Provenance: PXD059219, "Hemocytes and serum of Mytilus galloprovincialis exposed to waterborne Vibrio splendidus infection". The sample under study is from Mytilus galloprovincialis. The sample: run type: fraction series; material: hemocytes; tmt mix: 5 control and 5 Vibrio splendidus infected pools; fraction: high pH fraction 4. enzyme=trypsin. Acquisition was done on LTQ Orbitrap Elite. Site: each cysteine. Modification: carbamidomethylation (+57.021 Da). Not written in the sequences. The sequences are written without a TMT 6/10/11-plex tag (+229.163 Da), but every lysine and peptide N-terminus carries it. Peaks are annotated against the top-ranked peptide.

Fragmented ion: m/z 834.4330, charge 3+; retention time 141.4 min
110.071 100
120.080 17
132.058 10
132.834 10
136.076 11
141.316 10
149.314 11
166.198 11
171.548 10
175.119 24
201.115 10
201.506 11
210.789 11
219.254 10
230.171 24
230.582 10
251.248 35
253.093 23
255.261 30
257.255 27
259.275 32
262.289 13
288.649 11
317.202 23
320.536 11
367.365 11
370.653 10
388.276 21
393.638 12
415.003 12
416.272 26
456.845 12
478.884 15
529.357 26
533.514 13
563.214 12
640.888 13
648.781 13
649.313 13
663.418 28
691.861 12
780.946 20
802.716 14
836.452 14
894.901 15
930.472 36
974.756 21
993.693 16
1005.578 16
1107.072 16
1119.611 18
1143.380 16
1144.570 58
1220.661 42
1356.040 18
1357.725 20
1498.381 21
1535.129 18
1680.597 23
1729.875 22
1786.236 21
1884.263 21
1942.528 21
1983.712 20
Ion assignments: 175.119 [y(1)], 663.418 [y(5)], 1005.578 [y(8)], 1119.611 [y(9)], 1220.661 [y(10)], 1357.725 [y(11)], 317.202 [b(1)], 416.272 [b(2)], 529.357 [b(3)], 930.472 [b(7)], 1144.570 [b(9)], 388.276 [a(2)], 110.071 [imm H], 136.076 [imm Y], 230.171 [cleaved tag]
Proposed peptide: SVLGNDDVDHTNINDLVYLR [confident, 99%]
Formula: C105[13C]4H174N29[15N]O37
Intensity explained: 38%
Cleavages seen: 10 of 19
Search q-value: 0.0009